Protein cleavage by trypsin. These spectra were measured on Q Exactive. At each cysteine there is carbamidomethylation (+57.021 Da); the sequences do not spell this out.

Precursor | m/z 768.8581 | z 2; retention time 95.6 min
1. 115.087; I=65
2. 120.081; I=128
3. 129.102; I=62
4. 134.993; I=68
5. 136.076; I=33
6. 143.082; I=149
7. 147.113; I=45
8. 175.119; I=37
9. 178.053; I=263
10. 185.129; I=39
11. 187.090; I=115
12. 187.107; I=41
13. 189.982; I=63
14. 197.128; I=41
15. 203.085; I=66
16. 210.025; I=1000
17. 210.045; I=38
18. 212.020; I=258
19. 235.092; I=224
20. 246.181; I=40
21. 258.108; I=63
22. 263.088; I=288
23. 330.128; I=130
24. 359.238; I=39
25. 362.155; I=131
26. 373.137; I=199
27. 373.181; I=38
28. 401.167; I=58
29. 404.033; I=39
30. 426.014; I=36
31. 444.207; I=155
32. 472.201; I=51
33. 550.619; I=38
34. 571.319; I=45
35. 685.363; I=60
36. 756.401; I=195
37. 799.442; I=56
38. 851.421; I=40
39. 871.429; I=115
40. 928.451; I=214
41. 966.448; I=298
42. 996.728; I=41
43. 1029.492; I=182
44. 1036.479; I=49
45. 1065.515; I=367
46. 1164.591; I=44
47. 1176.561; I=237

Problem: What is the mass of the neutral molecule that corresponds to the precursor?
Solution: 1535.702 Da, which is the difference m/z − 1.00728 multiplied by 2.

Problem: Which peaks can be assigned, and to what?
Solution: 147.113 = y1, 246.181 = y2, 851.421 = y7, 966.448 = y8, 1065.515 = y9, 1164.591 = y10, 143.082 = b2, 258.108 = b3, 373.137 = b4, 472.201 = b5, 129.102 = y1-H2O, 115.087 = a2, 444.207 = a5, 330.128 = int DDV, 401.167 = int ADDV, 120.081 = Imm-F

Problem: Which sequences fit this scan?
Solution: AADDVVDAEFEEVK
ID confidence: very high, 99%